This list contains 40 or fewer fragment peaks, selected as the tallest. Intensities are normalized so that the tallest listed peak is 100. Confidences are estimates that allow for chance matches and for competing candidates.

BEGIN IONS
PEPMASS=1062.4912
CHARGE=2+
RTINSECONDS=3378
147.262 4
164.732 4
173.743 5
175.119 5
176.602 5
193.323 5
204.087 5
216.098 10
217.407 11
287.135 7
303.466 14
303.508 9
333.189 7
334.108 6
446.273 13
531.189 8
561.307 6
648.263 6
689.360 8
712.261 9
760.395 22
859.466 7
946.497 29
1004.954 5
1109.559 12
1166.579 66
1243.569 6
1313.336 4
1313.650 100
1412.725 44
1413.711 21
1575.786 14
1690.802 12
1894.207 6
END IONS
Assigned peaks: 175.119 y1+; 216.098 b2+; 287.135 b3+; 333.189 y3+; 334.108 internal AM(+15.99)D; 446.273 y4+; 531.189 b5-H2O+; 561.307 y5+; 648.263 b6-CH4SO+; 689.360 y6+; 712.261 b6+; 760.395 y7+; 859.466 y8+; 946.497 y9+; 1109.559 y10+; 1166.579 y11+; 1313.650 y12+; 1412.725 y13+; 1575.786 y14+; 1690.802 y15+
Likeliest peptide: SQAM(+15.99)DYVFGYSVAQDISAR (firm, 99%)
Molecular formula: C92H138N24O32S; Theoretical neutral mass: 2122.9630 Da; Bond coverage: 16 of 18; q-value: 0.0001; Order not fixed by the main ion series: S1-Q2, S17-A18

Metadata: Material from Drosophila melanogaster was analysed. Sample details: material: cultured cells; medium: Schneider's Drosophila medium; time: 48 h. Digestion was done with trypsin. The fragmentation method was HCD, and the measurements were made on Q Exactive HF.